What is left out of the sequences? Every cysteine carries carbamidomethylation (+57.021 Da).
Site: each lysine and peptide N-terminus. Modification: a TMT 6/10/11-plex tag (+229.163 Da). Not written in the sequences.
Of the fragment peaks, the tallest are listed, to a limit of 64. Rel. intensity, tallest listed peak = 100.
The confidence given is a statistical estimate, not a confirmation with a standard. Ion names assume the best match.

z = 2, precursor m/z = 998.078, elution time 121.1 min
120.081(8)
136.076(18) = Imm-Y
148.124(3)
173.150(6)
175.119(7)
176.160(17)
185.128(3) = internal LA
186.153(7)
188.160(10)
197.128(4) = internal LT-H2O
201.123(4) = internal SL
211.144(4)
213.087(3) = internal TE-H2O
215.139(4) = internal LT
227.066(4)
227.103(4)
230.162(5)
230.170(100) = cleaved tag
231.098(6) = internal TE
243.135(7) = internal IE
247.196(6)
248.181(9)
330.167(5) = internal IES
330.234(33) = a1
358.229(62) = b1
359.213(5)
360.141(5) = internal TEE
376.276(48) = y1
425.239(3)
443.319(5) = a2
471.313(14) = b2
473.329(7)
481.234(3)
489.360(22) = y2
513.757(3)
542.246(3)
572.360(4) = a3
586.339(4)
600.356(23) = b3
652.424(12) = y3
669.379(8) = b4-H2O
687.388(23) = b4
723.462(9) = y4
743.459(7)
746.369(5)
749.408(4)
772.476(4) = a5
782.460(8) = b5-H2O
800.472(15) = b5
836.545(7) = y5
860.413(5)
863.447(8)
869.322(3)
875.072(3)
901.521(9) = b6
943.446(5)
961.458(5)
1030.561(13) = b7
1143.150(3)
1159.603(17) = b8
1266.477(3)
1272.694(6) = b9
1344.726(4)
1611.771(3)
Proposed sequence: QIESLTEELAYLK (very high)
PTMs: only the fixed ones; Intensity explained: 74%; Bond coverage: 12 of 12; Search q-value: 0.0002; Taxon: Homo sapiens; Residues whose order the peaks leave open: none

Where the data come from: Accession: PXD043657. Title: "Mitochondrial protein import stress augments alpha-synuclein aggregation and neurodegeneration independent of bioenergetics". Sample organism: Mus musculus. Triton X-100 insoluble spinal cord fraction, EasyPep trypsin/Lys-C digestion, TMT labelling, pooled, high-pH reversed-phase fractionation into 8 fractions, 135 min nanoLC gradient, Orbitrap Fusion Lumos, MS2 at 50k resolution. Experimental condition: material: spinal cord, Triton X-100 insoluble fraction; extract: 0.5% Triton X-100 insoluble fraction. Proteolytic enzyme: trypsin. Acquired on Orbitrap Fusion Lumos.